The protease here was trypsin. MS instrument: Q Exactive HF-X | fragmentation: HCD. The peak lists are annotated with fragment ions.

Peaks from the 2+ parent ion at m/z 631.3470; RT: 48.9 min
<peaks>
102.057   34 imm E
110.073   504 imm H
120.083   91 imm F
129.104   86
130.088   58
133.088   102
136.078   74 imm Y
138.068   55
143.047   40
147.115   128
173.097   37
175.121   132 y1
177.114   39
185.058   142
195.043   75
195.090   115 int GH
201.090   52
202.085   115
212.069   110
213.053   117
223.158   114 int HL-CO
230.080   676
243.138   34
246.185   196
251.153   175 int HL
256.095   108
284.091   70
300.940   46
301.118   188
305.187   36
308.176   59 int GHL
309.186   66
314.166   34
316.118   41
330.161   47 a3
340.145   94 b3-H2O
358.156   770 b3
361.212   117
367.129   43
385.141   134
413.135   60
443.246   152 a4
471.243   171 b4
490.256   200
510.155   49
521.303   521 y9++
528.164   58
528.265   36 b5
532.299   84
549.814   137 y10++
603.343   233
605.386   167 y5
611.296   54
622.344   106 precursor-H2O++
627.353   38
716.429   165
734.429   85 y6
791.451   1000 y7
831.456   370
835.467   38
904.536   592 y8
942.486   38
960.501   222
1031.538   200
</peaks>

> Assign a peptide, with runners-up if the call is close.
YGHLGEGFLLR
Reliability: almost certain, 99%
Alternatives: n/a